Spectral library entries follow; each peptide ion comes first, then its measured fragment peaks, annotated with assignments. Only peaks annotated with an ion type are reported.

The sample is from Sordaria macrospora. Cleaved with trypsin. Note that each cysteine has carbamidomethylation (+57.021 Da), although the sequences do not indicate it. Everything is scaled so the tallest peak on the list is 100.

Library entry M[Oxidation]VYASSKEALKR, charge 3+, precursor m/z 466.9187
136.0758 29 imm Y
175.1189 17 y1
183.1142 2 b2-CH4SO
207.1129 11 int YA-CO
216.1343 5 int SK
219.1159 56 a2
235.1079 8 int YA
235.1449 2 int VY-CO
247.1106 10 b2
263.1398 2 int VY
299.6877 6 y5-H2O(2+)
303.2136 6 y2
308.6928 2 y5(2+)
322.1400 2 int YAS
346.1764 4 b3-CH4SO
372.7416 5 y6(2+)
410.1740 3 b3
416.2523 4 y7(2+)
416.3007 4 y3
445.5857 34 p-CH4SO(3+)
450.7659 2 y8-H2O(2+)
459.7717 20 y8(2+)
461.2444 2 p-NH3(3+)
486.2854 6 y9-H2O(2+)
487.3358 26 y4
495.2901 33 y9(2+)
598.3683 2 y5-H2O
616.3784 41 y5
744.4670 8 y6
831.5018 9 y7
918.5388 18 y8
989.5660 7 y9
1134.6251 9 y10-H2O
1152.6367 100 y10
1251.7080 12 y11
Posterior probability: 99%

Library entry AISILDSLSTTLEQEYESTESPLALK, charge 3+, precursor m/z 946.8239
201.1224 16 int IS
240.0981 19 int EQ-H2O
254.1506 40 b3-H2O
258.1088 12 int EQ
260.1964 29 y2
265.1153 4 int EY-CO
272.1599 28 b3
282.1791 13 int PLA
293.1127 18 int EY
331.2326 21 y3
367.2350 47 b4-H2O
369.2137 5 int SPLA
385.2433 24 b4
429.2345 12 int SILD
541.3687 86 y5
613.3567 10 b6
628.4042 99 y6
682.3652 26 b7-H2O
700.3805 14 b7
757.4399 51 y7
795.4461 14 b8-H2O
813.4669 12 b8
858.4862 36 y8
927.5002 7 y9-H2O
1056.5486 12 y10-H2O
1074.5585 63 y10
1237.6248 100 y11
1366.6650 26 y12
1477.6980 11 y13-NH3
1736.8494 11 y15
Posterior probability: 99%